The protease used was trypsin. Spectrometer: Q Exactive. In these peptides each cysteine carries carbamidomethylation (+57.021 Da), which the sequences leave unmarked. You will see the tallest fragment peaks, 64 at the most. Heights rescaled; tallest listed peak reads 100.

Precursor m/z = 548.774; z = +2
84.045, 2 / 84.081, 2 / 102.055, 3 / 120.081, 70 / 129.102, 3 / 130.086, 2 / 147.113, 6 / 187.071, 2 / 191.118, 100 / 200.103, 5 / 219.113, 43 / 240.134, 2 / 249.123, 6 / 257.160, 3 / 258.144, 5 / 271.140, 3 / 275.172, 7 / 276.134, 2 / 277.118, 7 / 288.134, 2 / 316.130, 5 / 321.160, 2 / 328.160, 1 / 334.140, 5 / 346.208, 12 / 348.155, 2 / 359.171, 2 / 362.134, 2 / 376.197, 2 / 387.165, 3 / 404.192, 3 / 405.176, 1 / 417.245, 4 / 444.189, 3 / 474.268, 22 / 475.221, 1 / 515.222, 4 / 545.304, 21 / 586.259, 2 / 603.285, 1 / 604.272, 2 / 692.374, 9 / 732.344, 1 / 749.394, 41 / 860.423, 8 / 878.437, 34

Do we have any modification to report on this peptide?
The answer is no.

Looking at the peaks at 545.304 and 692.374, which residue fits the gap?
The residue matching the gap of 147.070 is phenylalanine (F), residue mass 147.068.

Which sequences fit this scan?
1) AFEGFAGAAQK | 99%

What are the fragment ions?
- 191.12: a2
- 120.08: Imm-F
- 219.11: b2
- 749.39: y8
- 878.44: y9
- 474.27: y5
- 545.30: y6
- 346.21: y3
- 692.37: y7
- 860.42: y9-18
- 277.12: FE internal
- 275.17: y2
- 249.12: FE-28 internal
- 147.11: y1
- 258.14: y2-17
- 334.14: FEG internal
- 316.13: FEG-18 internal
- 200.10: AQ internal
- 417.25: y4
- 102.06: Imm-E
- 271.14: AAQ internal
- 257.16: y2-18
- 387.17: b4-18
- 129.10: y1-18
- 130.09: y1-17
- 84.08: Imm-K-17
- 276.13: GFA internal
- 187.07: EG internal
- 348.16: b3
- 84.05: Imm-E-18
- 328.16: GAAQ internal
- 405.18: b4

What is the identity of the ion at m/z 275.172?
The ion y2 gives the peak at m/z 275.172; it corresponds to the last 2 residues (QK), charge 1+.